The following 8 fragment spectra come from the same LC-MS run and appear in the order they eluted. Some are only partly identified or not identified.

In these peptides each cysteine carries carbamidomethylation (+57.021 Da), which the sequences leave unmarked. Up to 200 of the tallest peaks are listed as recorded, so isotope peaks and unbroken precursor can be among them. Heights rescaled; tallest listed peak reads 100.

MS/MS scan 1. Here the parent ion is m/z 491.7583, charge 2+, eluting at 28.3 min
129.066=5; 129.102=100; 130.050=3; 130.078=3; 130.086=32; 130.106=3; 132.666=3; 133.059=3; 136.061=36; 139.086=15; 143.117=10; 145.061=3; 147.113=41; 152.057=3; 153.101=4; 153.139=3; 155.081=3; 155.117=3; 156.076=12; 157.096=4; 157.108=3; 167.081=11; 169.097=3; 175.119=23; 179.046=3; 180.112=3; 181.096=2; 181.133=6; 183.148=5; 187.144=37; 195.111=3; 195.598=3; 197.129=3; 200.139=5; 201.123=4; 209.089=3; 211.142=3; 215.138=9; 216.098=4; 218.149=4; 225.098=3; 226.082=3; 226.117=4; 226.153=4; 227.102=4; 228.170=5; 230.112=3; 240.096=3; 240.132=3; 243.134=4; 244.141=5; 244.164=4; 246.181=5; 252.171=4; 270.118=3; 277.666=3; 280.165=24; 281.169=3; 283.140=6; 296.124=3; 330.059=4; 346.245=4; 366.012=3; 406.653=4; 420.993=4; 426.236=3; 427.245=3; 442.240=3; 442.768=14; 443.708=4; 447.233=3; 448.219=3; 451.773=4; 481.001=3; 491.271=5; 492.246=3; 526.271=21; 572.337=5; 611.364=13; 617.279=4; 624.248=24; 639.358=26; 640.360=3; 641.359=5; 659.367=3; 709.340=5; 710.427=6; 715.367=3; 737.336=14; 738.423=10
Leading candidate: RSS[Phospho]VNLVK, 90% / RS[Phospho]SVNLVK, 5%
Localization is not certain.
Cleavages seen: 4 of 7
Measured neutral mass: 981.502 Da
Fragment ions (top candidate): 147.11 is y1, 246.18 is y2, 244.14 is b2, 624.25 is b5, 737.34 is b6, 129.10 is y1-H2O, 130.09 is y1-NH3, 228.17 is y2-H2O, 526.27 is b5-H3PO4, 639.36 is b6-H3PO4, 738.42 is b7-H3PO4, 709.34 is a6, 442.77 is p-H3PO4^2, 640.36 is b6-H3PO4 iso1

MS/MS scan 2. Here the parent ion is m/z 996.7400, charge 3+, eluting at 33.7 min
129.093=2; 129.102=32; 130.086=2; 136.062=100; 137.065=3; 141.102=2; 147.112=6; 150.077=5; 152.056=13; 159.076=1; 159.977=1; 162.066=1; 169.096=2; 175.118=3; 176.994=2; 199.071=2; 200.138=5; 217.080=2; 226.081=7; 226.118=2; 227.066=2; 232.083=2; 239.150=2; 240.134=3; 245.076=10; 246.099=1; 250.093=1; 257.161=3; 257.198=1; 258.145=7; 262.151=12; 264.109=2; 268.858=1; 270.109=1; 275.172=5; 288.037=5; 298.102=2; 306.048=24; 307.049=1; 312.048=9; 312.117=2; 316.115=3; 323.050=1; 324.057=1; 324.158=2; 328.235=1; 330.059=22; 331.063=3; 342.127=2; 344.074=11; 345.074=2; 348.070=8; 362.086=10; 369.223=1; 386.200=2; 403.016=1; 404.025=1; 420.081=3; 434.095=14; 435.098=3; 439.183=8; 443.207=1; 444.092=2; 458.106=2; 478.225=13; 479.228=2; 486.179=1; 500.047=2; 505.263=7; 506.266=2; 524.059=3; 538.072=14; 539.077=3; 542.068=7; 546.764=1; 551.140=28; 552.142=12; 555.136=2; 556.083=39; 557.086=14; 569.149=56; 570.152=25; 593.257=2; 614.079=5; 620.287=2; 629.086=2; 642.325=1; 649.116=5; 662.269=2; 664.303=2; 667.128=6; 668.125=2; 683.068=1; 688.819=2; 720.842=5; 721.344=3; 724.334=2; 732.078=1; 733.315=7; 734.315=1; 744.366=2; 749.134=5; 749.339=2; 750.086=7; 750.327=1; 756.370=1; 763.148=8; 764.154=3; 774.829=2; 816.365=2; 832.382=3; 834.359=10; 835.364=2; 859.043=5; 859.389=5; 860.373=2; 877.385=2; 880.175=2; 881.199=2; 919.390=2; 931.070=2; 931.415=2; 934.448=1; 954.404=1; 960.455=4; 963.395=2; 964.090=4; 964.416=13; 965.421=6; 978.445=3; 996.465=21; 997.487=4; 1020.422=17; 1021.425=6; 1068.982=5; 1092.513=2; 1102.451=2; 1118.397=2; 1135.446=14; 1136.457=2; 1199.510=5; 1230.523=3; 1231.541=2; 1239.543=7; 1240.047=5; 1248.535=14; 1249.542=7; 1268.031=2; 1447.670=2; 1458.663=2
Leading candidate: EDAPPEDKESESEAKLDGETAS[Phospho]DSESR, 95%
Cleavages seen: 8 of 26
Measured neutral mass: 2987.198 Da
Fragment ions: 175.12 is y1, 262.15 is y2, 478.23 is y4, 593.26 is y5, 1118.40 is y10, 245.08 is b2, 316.12 is b3, 964.42 is b18^2, 662.27 is y6-H3PO4, 733.32 is y7-H3PO4, 834.36 is y8-H3PO4, 963.40 is y9-H3PO4, 1020.42 is y10-H3PO4, 1135.45 is y11-H3PO4, 1248.54 is y12-H3PO4, 688.82 is y13-H3PO4^2, 1447.67 is y14-H3PO4, 724.33 is y14-H3PO4^2, 1068.98 is y20-H3PO4^2, 1239.54 is y23-H3PO4^2, 227.07 is b2-H2O, 298.10 is b3-H2O, 217.08 is a2, 342.13 is internal-PED, 439.18 is internal-PPED, 479.23 is y4 iso1, 734.32 is y7-H3PO4 iso1, 835.36 is y8-H3PO4 iso1, 1021.43 is y10-H3PO4 iso1, 1136.46 is y11-H3PO4 iso1, 1240.05 is y23-H3PO4^2 iso1, 1249.54 is y12-H3PO4 iso1

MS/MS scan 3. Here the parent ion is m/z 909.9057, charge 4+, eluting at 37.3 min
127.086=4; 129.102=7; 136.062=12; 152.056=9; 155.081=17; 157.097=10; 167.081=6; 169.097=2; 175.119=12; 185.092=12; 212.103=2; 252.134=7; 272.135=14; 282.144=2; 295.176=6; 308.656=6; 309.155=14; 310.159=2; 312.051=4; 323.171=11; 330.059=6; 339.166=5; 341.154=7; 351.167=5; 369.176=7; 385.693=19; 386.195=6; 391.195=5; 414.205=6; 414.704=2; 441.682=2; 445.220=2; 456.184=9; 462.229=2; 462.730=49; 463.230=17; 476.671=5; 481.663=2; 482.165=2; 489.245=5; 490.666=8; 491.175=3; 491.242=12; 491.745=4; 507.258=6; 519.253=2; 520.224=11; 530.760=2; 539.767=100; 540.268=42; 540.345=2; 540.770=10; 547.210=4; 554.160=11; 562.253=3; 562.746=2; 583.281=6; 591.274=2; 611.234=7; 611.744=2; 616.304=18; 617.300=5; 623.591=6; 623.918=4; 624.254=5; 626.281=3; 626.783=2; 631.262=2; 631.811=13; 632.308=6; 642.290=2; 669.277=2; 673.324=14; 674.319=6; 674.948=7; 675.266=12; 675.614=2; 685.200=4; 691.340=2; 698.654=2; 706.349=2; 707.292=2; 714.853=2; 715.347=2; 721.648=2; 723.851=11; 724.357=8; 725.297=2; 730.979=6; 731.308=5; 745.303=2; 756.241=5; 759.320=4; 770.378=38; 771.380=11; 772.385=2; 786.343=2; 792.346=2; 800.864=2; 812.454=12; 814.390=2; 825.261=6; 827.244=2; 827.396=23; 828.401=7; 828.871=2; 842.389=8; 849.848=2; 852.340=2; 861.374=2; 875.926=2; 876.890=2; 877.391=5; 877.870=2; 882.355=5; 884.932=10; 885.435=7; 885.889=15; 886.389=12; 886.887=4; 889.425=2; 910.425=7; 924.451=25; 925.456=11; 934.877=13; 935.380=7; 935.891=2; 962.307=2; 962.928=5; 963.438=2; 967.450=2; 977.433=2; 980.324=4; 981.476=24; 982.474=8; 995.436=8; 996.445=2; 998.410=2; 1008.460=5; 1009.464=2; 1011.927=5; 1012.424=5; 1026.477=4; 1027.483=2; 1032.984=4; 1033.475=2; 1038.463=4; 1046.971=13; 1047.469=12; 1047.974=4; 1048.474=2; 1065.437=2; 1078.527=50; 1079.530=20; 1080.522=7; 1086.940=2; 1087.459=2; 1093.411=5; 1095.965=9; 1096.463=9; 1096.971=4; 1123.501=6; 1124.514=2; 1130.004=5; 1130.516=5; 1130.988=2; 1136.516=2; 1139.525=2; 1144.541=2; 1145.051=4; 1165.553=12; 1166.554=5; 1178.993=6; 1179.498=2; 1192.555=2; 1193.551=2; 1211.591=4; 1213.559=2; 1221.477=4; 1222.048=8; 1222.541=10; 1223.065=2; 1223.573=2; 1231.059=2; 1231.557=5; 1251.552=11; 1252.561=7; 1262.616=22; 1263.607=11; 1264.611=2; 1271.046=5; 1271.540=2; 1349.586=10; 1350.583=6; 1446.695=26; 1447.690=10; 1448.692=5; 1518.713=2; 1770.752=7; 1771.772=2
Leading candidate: RDS[Phospho]DMASHIQQPGGHGNPGPAPSPSPGPGPGPGASER, 99%
Cleavages seen: 25 of 36
Measured neutral mass: 3635.594 Da
Fragment ions: 175.12 is y1, 391.20 is y3, 462.23 is y4, 519.25 is y5, 616.30 is y6, 308.66 is y6^2, 673.32 is y7, 770.38 is y8, 385.69 is y8^2, 827.40 is y9, 414.21 is y9^2, 924.45 is y10, 462.73 is y10^2, 981.48 is y11, 491.24 is y11^2, 1078.53 is y12, 539.77 is y12^2, 1165.55 is y13, 583.28 is y13^2, 1262.62 is y14, 631.81 is y14^2, 1446.70 is y16, 723.85 is y16^2, 884.93 is y20^2, 1144.54 is y26^2, 272.14 is b2, 554.16 is b4, 685.20 is b5, 756.24 is b6, 980.32 is b8, 490.67 is b8^2, 1093.41 is b9, 547.21 is b9^2, 1221.48 is b10, 611.23 is b10^2, 675.27 is b11^2, 934.88 is b17^2, 623.59 is b17^3, 1011.93 is b19^2, 674.95 is b19^3, 707.29 is b20^3, 1095.97 is b21^2, 730.98 is b21^3, 792.35 is b23^3, 530.76 is y12-H2O^2, 714.85 is y16-H2O^2, 715.35 is y16-NH3^2, 875.93 is y20-H2O^2, 341.15 is b3-H3PO4, 456.18 is b4-H3PO4, 745.30 is b7-H3PO4, 825.26 is b7-H2O, 882.36 is b8-H3PO4, 962.31 is b8-H2O, 441.68 is b8-H3PO4^2, 481.66 is b8-H2O^2, 995.44 is b9-H3PO4, 1123.50 is b10-H3PO4, 562.25 is b10-H3PO4^2, 1251.55 is b11-H3PO4, 626.28 is b11-H3PO4^2, 828.87 is b16-H3PO4^2, 1770.75 is b17-H3PO4, 885.89 is b17-H3PO4^2, 962.93 is b19-H3PO4^2, 1046.97 is b21-H3PO4^2, 1086.94 is b21-H2O^2, 1087.46 is b21-NH3^2, 1178.99 is b23-H2O^2, 1231.06 is b25-H3PO4^2, 1271.05 is b25-H2O^2, 127.09 is internal-PG-CO, 155.08 is internal-PG, 157.10 is internal-PS-CO, 167.08 is internal-PS-H2O, 169.10 is internal-PA, 185.09 is internal-PS, 212.10 is internal-NP, 252.13 is internal-PGP, 282.14 is internal-PSP, 309.16 is internal-PGPG, 323.17 is internal-PGPA, 339.17 is internal-PSPG, 369.18 is internal-PSPS, 463.23 is internal-PGPGPG, 507.26 is internal-PGPAPS, 520.22 is internal-PGGHGN, 310.16 is internal-PGPG iso1, 386.20 is y8^2 iso1, 414.70 is y9^2 iso1, 482.17 is b8-H2O^2 iso1, 491.75 is y11^2 iso1, 540.27 is y12^2 iso1, 540.77 is y12^2 iso2, 626.78 is b11-H3PO4^2 iso1, 632.31 is y14^2 iso1, 724.36 is y16^2 iso1, 731.31 is b21^3 iso1, 771.38 is y8 iso1, 772.39 is y8 iso2, 828.40 is y9 iso1, 885.44 is y20^2 iso1, 886.39 is b17-H3PO4^2 iso1, 886.89 is b17-H3PO4^2 iso2, 925.46 is y10 iso1, 935.38 is b17^2 iso1, 963.44 is b19-H3PO4^2 iso1, 982.47 is y11 iso1, 996.45 is b9-H3PO4 iso1, 1012.42 is b19^2 iso1, 1047.47 is b21-H3PO4^2 iso1, 1047.97 is b21-H3PO4^2 iso2, 1048.47 is b21-H3PO4^2 iso3, 1079.53 is y12 iso1, 1096.46 is b21^2 iso1, 1096.97 is b21^2 iso2, 1145.05 is y26^2 iso1, 1166.55 is y13 iso1, 1179.50 is b23-H2O^2 iso1, 1231.56 is b25-H3PO4^2 iso1, 1252.56 is b11-H3PO4 iso1, 1271.54 is b25-H2O^2 iso1, 1447.69 is y16 iso1, 1448.69 is y16 iso2

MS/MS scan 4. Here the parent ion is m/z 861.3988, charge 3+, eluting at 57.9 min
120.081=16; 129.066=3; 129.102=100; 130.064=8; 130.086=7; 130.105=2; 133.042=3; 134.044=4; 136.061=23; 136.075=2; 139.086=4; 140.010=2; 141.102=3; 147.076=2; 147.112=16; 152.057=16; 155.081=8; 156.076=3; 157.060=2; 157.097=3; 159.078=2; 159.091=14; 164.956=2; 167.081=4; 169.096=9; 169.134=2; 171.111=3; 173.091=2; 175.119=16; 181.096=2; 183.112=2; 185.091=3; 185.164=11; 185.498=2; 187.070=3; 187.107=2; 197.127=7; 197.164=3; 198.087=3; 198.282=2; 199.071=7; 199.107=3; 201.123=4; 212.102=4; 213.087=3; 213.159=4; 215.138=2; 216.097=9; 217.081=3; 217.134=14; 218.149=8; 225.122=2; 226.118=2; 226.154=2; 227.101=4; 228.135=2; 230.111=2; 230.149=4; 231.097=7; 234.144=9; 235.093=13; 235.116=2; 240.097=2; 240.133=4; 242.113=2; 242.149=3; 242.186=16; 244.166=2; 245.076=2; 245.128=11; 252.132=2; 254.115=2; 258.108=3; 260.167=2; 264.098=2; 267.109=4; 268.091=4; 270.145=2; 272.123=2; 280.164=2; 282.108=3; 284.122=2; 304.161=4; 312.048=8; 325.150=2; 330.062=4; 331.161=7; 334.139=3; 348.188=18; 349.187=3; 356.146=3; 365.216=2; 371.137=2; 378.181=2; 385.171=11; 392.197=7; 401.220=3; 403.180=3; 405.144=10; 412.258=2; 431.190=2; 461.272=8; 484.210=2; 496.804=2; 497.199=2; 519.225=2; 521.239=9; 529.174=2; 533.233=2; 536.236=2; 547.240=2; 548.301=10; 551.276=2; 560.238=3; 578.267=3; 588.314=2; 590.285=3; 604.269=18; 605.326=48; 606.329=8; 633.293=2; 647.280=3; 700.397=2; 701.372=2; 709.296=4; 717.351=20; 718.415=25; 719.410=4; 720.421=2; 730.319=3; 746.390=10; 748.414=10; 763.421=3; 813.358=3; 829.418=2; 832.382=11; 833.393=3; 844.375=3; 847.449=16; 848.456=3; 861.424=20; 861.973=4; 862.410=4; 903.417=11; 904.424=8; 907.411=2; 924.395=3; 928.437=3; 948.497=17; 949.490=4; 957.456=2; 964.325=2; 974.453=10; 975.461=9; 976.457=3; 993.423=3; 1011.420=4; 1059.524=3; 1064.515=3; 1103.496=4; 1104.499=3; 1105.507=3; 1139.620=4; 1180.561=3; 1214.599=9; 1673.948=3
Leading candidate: LKPFFEGMSQS[Phospho]SSQTEIGSLNSK, 30% / LKPFFEGMSQSS[Phospho]SQTEIGSLNSK, 25% / LKPFFEGMSQSSS[Phospho]QTEIGSLNSK, 20% / LKPFFEGMS[Phospho]QSSSQTEIGSLNSK, 15%
Localization is not certain.
Measured neutral mass: 2581.175 Da
Fragment ions (top candidate): 147.11 is y1, 234.14 is y2, 348.19 is y3, 461.27 is y4, 548.30 is y5, 605.33 is y6, 718.42 is y7, 847.45 is y8, 948.50 is y9, 242.19 is b2, 129.10 is y1-H2O, 130.09 is y1-NH3, 331.16 is y3-NH3, 700.40 is y7-H2O, 1059.52 is y10-NH3, 401.22 is b7-H2O^2, 334.14 is internal-FEG, 392.20 is internal-PFF, 405.14 is internal-EGMS, 521.24 is internal-PFFE, 709.30 is internal-PFFEGM, 120.08 is F immonium, 130.11 is y1-H2O iso1, 606.33 is y6 iso1, 848.46 is y8 iso1

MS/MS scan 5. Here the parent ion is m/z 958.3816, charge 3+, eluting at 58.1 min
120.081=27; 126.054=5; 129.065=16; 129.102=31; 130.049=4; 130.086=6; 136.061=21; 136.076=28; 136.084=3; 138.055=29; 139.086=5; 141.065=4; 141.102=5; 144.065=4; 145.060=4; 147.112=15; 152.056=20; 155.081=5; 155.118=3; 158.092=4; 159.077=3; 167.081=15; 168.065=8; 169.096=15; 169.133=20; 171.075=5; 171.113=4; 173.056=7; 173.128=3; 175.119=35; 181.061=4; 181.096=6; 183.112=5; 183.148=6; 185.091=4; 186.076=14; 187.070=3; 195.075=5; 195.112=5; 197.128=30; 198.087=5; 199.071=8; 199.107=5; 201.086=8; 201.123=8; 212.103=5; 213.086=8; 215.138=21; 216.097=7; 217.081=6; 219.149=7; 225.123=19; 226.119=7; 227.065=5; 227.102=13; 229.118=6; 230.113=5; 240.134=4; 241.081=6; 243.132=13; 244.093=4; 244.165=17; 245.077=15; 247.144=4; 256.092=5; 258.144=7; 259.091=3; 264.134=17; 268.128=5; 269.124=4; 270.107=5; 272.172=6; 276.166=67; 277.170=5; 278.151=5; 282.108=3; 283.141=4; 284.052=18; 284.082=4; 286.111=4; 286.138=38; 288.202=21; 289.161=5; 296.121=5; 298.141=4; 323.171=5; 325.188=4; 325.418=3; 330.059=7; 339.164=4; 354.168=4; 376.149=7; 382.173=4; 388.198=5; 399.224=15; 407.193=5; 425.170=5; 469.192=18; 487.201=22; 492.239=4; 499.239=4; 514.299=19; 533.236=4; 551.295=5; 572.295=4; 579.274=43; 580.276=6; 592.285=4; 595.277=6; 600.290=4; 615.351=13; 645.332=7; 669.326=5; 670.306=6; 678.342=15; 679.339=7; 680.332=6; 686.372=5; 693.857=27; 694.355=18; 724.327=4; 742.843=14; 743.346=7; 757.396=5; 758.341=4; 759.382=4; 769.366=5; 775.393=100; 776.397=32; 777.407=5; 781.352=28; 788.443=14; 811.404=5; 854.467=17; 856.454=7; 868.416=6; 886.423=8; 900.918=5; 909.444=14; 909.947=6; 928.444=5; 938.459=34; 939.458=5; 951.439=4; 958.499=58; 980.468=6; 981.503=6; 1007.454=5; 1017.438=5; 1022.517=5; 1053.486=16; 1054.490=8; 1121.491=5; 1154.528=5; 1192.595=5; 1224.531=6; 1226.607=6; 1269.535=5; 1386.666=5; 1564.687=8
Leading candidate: EIEDLS[Phospho]QSQS[Phospho]PESETDYPVSTDTR, 30% / EIEDLSQS[Phospho]QS[Phospho]PESETDYPVSTDTR, 20% / EIEDLSQSQS[Phospho]PES[Phospho]ETDYPVSTDTR, 20% / EIEDLS[Phospho]QS[Phospho]QSPESETDYPVSTDTR, 5% / something else, 25%
Localization is not certain.
Measured neutral mass: 2872.123 Da
Fragment ions (top candidate): 175.12 is y1, 276.17 is y2, 492.24 is y4, 579.27 is y5, 678.34 is y6, 775.39 is y7, 388.20 is y7^2, 938.46 is y8, 1053.49 is y9, 1154.53 is y10, 243.13 is b2, 487.20 is b4, 600.29 is b5, 158.09 is y1-NH3, 225.12 is b2-H2O, 354.17 is b3-H2O, 469.19 is b4-H2O, 215.14 is a2, 572.30 is a5, 376.15 is internal-DYP, 136.08 is Y immonium, 277.17 is y2 iso1, 580.28 is y5 iso1, 776.40 is y7 iso1, 777.41 is y7 iso2, 939.46 is y8 iso1, 1054.49 is y9 iso1

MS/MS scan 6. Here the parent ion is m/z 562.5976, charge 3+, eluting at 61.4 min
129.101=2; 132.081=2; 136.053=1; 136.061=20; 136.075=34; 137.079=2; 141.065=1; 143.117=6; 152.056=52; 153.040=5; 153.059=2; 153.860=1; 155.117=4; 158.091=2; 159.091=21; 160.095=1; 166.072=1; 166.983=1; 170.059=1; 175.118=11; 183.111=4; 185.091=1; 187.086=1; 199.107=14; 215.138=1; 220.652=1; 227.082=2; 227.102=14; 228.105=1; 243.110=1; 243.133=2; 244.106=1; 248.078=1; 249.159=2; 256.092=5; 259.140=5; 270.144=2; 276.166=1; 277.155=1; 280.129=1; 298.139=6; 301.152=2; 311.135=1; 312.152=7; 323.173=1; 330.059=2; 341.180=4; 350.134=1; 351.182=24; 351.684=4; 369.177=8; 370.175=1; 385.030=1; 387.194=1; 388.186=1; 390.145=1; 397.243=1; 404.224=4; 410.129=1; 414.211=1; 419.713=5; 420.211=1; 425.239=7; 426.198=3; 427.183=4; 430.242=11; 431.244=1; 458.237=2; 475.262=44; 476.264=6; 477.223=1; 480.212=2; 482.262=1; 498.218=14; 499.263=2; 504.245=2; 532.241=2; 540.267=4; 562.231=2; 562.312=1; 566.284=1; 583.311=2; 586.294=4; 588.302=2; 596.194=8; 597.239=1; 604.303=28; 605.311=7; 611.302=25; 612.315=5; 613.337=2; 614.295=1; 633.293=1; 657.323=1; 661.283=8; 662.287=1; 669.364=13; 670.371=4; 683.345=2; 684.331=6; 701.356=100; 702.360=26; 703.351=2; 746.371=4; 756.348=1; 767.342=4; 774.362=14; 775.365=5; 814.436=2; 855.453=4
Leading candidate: ADS[Phospho]IEIYIPEAQTR, 99%
Cleavages seen: 8 of 13
Measured neutral mass: 1684.771 Da
Fragment ions: 175.12 is y1, 276.17 is y2, 404.22 is y3, 475.26 is y4, 604.30 is y5, 701.36 is y6, 351.18 is y6^2, 814.44 is y7, 596.19 is b5, 158.09 is y1-NH3, 259.14 is y2-NH3, 387.19 is y3-NH3, 458.24 is y4-NH3, 586.29 is y5-H2O, 683.35 is y6-H2O, 684.33 is y6-NH3, 256.09 is b3-H3PO4, 369.18 is b4-H3PO4, 498.22 is b5-H3PO4, 611.30 is b6-H3PO4, 774.36 is b7-H3PO4, 199.11 is internal-PE-CO, 215.14 is internal-IE-CO, 227.10 is internal-PE, 243.13 is internal-IE, 249.16 is internal-IY-CO, 277.16 is internal-IY, 280.13 is internal-PEA-H2O, 298.14 is internal-PEA, 301.15 is internal-AQT, 410.13 is internal-S[Phospho]IE, 426.20 is internal-PEAQ, 136.08 is Y immonium, 137.08 is Y immonium iso1, 228.11 is internal-PE iso1, 351.68 is y6^2 iso1, 476.26 is y4 iso1, 605.31 is y5 iso1, 702.36 is y6 iso1, 775.37 is b7-H3PO4 iso1

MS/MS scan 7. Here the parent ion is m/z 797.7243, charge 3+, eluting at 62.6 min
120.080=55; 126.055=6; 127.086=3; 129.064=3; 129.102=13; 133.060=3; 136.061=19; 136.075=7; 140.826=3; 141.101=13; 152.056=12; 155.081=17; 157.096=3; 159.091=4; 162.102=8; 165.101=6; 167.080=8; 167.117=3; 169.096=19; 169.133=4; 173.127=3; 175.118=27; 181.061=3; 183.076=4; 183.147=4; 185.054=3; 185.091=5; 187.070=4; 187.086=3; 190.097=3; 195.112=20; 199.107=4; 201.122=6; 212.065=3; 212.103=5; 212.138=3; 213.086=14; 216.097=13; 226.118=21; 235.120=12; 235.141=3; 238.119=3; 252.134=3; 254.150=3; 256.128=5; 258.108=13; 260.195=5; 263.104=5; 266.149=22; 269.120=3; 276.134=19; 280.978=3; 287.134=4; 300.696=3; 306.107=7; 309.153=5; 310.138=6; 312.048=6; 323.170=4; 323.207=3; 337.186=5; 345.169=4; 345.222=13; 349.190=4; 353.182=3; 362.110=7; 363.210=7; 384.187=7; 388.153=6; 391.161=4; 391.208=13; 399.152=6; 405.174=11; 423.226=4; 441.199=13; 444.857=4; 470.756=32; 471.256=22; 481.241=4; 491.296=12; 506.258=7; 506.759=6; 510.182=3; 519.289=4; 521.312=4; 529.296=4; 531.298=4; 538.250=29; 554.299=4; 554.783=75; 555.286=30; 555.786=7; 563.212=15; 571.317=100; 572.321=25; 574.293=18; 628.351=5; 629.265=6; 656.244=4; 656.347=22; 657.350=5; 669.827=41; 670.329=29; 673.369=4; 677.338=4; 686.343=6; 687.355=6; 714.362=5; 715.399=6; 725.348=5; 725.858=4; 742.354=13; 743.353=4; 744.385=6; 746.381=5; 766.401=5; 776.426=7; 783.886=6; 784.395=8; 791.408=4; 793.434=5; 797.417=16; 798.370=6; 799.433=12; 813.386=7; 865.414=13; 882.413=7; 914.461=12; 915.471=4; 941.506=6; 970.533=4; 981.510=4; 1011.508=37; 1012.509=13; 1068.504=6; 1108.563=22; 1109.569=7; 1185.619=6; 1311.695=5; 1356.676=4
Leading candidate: SQPPSPGLIAS[Phospho]PAPPDLDPEAVR, 55% / SQPPS[Phospho]PGLIASPAPPDLDPEAVR, 30%
Localization is not certain.
Measured neutral mass: 2390.151 Da
Fragment ions (top candidate): 175.12 is y1, 345.22 is y3, 571.32 is y5, 686.34 is y6, 799.43 is y7, 914.46 is y8, 1011.51 is y9, 506.26 is y9^2, 1108.56 is y10, 554.78 is y10^2, 216.10 is b2, 554.30 is y5-NH3, 391.21 is y7-H2O^2, 746.38 is b8-H2O, 1185.62 is b13-H3PO4, 266.15 is internal-PAP, 310.14 is internal-PPD, 323.17 is internal-QPP, 441.20 is internal-PDLD, 538.25 is internal-PPDLD, 506.76 is y9^2 iso1, 555.29 is y10^2 iso1, 555.79 is y10^2 iso2, 572.32 is y5 iso1, 915.47 is y8 iso1, 1012.51 is y9 iso1, 1109.57 is y10 iso1

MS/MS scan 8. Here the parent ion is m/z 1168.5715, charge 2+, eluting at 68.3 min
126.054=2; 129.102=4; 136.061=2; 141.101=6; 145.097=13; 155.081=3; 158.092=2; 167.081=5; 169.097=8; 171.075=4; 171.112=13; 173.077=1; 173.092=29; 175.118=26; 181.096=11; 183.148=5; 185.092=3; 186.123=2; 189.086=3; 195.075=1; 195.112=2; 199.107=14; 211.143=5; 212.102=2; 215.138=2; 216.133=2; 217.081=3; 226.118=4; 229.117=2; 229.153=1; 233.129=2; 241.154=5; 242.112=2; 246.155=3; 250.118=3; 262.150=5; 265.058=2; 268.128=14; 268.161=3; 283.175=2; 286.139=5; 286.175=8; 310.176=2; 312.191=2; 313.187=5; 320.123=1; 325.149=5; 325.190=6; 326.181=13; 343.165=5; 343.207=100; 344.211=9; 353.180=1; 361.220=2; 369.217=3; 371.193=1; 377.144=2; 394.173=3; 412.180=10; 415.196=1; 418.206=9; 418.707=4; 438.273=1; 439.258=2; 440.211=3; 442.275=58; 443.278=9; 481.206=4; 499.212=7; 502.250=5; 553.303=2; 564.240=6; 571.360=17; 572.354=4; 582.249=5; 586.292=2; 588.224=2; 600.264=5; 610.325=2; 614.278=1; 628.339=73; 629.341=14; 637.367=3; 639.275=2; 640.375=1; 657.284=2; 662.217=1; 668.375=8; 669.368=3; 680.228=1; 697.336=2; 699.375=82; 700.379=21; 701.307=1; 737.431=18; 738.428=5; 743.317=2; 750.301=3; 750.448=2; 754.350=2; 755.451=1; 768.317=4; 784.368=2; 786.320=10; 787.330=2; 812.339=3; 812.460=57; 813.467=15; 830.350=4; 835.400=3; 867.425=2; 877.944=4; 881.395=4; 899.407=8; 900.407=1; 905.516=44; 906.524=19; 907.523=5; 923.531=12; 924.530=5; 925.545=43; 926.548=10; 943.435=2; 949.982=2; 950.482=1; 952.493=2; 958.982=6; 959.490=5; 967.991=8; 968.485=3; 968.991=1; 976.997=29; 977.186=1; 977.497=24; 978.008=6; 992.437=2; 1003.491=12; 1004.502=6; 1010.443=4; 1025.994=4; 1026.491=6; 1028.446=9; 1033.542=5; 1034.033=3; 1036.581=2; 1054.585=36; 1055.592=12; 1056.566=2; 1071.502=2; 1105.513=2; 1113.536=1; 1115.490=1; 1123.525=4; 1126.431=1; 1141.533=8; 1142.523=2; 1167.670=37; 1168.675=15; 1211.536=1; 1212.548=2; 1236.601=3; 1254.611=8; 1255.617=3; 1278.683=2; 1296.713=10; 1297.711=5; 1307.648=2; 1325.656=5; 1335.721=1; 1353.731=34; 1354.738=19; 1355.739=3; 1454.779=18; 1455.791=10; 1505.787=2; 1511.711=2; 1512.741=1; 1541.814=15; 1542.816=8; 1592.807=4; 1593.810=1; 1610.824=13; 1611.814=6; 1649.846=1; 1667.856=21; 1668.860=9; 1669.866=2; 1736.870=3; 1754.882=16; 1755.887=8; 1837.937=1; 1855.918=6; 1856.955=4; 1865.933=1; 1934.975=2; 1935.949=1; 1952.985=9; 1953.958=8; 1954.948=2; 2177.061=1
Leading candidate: TALPTSGS[Phospho]STGELELLAGEVPAR, 95%
Cleavages seen: 14 of 22
Measured neutral mass: 2335.128 Da
Fragment ions: 175.12 is y1, 246.16 is y2, 343.21 is y3, 442.28 is y4, 699.38 is y7, 812.46 is y8, 925.55 is y9, 1054.59 is y10, 1296.71 is y12, 1353.73 is y13, 1454.78 is y14, 1541.81 is y15, 1025.99 is y20^2, 173.09 is b2, 286.18 is b3, 158.09 is y1-NH3, 326.18 is y3-NH3, 1036.58 is y10-H2O, 1335.72 is y13-H2O, 1754.88 is y18-H3PO4, 877.94 is y18-H3PO4^2, 1855.92 is y19-H3PO4, 1952.99 is y20-H3PO4, 977.00 is y20-H3PO4^2, 1033.54 is y21-H3PO4^2, 155.08 is b2-H2O, 268.16 is b3-H2O, 1610.82 is b17-H3PO4, 1667.86 is b18-H3PO4, 145.10 is a2, 141.10 is internal-PA-CO, 169.10 is internal-PA, 171.08 is internal-TS-H2O, 171.11 is internal-PT-CO, 181.10 is internal-PT-H2O, 183.15 is internal-LP-CO, 189.09 is internal-TS, 199.11 is internal-PT, 211.14 is internal-LP, 229.12 is internal-EV, 268.13 is internal-PTS-H2O, 286.14 is internal-PTS, 312.19 is internal-LPT, 371.19 is internal-LAGE, 344.21 is y3 iso1, 443.28 is y4 iso1, 700.38 is y7 iso1, 813.47 is y8 iso1, 926.55 is y9 iso1, 977.50 is y20-H3PO4^2 iso1, 1026.49 is y20^2 iso1, 1055.59 is y10 iso1, 1297.71 is y12 iso1, 1354.74 is y13 iso1, 1355.74 is y13 iso2, 1455.79 is y14 iso1, 1542.82 is y15 iso1, 1611.81 is b17-H3PO4 iso1, 1668.86 is b18-H3PO4 iso1, 1669.87 is b18-H3PO4 iso2, 1755.89 is y18-H3PO4 iso1

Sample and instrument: Organism: Mus musculus. Sample conditions: extract: phosphopeptides (titanium dioxide enrichment). Protein cleavage by trypsin. Measured on Q Exactive.